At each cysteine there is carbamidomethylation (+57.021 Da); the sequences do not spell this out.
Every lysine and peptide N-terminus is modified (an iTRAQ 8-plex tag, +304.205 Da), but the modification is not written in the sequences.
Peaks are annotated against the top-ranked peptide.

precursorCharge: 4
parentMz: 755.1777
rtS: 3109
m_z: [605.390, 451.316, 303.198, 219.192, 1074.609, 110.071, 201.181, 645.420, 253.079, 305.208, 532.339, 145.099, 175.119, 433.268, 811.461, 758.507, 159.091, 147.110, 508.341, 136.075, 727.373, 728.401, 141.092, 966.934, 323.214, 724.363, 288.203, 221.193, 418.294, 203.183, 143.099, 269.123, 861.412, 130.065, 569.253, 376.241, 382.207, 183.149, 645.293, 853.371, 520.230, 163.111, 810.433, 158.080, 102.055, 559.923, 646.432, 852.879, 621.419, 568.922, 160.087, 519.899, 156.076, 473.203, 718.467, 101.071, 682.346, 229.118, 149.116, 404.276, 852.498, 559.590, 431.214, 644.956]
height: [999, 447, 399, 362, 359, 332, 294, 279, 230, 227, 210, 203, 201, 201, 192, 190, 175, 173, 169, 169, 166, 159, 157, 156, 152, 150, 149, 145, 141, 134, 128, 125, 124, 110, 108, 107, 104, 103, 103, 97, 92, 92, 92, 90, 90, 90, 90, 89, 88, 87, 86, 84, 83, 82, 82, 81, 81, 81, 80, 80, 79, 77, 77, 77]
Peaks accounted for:
451.316,y1 +K
508.341,y2 +G
605.390,y3 +P
303.198,y3++
718.467,y4 +L
433.268,b1 +Q
532.339,b2 +V
645.420,b3 +L
758.507,b4 +I
1074.609,b7 +NSD
269.123,internal PGN
382.207,internal PGNL
101.071,imm Q
102.055,imm E
305.208,cleaved tag
Top hit: QVLINSDPGNLQAGELGFAALPGK
Confidence: 90%
Other possibilities: none
Calculated monoisotopic mass: 3016.6807 Da
Precursor mass error: +0.3 ppm
Share of listed intensity explained: 38%
Cleavages seen: 9 of 23
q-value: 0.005
From protein: Putative hydroxypyruvate isomerase (C7M84_022243, A0A423U790)
Position in protein: 237-260
Protein's organism: Penaeus vannamei
Order not fixed by the main ion series: N5-D7, P8-A20

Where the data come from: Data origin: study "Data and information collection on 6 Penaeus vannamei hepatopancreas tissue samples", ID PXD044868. organism=Penaeus vannamei. Sample details: material: hepatopancreas; treatment: white spot syndrome virus infection; time: 12 h post infection. Peptides were generated by digestion with trypsin. Measurements were performed with Q Exactive HF as the instrument.